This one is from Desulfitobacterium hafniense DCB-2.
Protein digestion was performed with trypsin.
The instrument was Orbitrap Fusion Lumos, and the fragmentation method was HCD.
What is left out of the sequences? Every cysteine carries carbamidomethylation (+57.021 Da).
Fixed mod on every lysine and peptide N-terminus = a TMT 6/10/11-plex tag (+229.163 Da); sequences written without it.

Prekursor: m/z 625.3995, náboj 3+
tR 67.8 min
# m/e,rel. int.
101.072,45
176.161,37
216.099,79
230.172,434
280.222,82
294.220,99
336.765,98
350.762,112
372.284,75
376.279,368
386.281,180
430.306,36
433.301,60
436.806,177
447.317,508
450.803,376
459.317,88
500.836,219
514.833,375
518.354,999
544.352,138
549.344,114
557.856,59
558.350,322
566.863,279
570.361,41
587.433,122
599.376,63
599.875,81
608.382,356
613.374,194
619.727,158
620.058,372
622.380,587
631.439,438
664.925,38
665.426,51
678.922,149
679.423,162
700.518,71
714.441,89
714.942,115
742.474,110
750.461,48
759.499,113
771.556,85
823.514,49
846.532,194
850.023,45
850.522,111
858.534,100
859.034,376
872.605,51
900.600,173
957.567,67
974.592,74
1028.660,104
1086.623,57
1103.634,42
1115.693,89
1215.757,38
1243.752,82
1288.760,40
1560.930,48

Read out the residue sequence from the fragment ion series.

The precursor, m/z 625.3995 with charge state 3+, has neutral mass 1873.177 Da.

y series, read from the C-terminus, starting from water plus a proton (19.018):
y1 376.279: +357.261 = K(+229.16)
y2 447.317: +71.038 = A
y3 518.354: +71.037 = A
y4 631.439: +113.085 = L/I
y5 759.499: +128.060 = Q
y6 846.532: +87.033 = S
y7 974.592: +128.060 = Q
y8 1103.634: +129.042 = E
How far from the last y ion to MH+? 770.55 = an open gap

b fragments, read from the N-terminus, starting with one proton (1.007):
b1 587.433: +586.426 = K(+229.16) with the terminal +229.16
b2 700.518: +113.085 = L/I
b3 771.556: +71.038 = A
b4 900.600: +129.044 = E
b5 1028.660: +128.060 = Q
b6 1115.693: +87.033 = S
b7 1243.752: +128.059 = Q

The spectrum is assigned to KLAEQSQIAAK, calculated mass 1873.161 Da. The steps do not tell L from I, so the letters chosen there are not shown by the ladders.

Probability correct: 0.99
Interpreted peaks: imm Q (101.072), int. QS (216.099), intact tag (230.172), b1^2 (294.220), b2^2 (350.762), y1 (376.279), b3^2 (386.281), y2 (447.317), b4^2 (450.803), b5^2 (514.833), y3 (518.354), b6-18^2 (549.344), b6^2 (558.350), b1 (587.433), b7-18^2 (613.374), parent-17^3 (619.727), b7^2 (622.380), y4 (631.439), b8^2 (678.922), b8^2 M+1 (679.423), b2 (700.518), b9^2 (714.441), b9^2 M+1 (714.942), y5-17 (742.474), y5 (759.499), b3 (771.556), y6 (846.532), a4 (872.605), b4 (900.600), y7-17 (957.567), y7 (974.592), b5 (1028.660), y8 (1103.634), b6 (1115.693), a7 (1215.757), b7 (1243.752)